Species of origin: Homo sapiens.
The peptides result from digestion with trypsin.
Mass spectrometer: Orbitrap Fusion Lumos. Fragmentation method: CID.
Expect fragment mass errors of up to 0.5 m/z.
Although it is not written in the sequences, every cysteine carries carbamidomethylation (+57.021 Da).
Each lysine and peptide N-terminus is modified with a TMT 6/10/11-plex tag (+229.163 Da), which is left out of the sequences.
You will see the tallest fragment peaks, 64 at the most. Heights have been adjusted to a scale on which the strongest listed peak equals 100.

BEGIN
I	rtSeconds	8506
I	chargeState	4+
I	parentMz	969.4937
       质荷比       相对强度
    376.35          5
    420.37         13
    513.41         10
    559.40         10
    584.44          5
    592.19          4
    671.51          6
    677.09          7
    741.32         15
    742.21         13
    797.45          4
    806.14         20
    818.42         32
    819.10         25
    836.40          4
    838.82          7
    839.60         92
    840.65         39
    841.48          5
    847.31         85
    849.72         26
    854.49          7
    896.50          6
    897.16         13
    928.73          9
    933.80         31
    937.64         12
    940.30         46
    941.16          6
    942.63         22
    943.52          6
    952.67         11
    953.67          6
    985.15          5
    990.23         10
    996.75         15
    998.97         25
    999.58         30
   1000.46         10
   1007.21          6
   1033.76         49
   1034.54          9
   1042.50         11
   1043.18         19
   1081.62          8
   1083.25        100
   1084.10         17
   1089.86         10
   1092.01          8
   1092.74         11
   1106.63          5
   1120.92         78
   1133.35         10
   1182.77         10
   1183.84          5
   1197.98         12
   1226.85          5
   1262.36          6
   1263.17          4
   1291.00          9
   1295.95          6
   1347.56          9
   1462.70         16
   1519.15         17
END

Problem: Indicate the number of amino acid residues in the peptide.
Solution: 32 residues.

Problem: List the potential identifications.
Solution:
- DTLPQSESHQEESWLSVGPGGEITELPASAHK	99%

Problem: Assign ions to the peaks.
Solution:
y1	376.35
y6^2	420.37
y2	513.41
b3	559.40
y3	584.44
y4	671.51
b10^2	677.09
b11^2 or y12^2	741.32
b12^2	806.14
y14^2	818.42
y6	839.60
y6 iso1	840.65
y15^2	847.31
b13^2	849.72
b6-17	854.49
y16^2	896.50
y17^2	940.30
b14^2	942.63
y7	952.67
y7 iso1	953.67
y18^2	996.75
b15^2	998.97
b16-18^2	1033.76
b16^2	1042.50
y8	1081.62
b17-18^2	1083.25
y19^2	1089.86
b17^2	1092.01
b18^2	1120.92
y20^2	1133.35
y9	1182.77
y9 iso1	1183.84
y21^2 or b20^2	1197.98
y22^2	1262.36
b22^2	1291.00
y10	1295.95
b23^2	1347.56
b26^2	1519.15

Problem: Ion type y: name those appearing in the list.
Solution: y1, y2, y3, y4, y6, y7, y8, y9, y10, y14, y15, y16, y17, y18, y19, y20 and y22.

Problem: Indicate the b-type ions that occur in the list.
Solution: b3, b10, b12, b13, b14, b15, b16, b17, b18, b22, b23 and b26.

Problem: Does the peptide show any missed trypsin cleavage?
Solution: No missed sites.

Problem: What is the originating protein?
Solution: Transcription termination factor 1 (TTF1, Q15361), residues 185 to 216.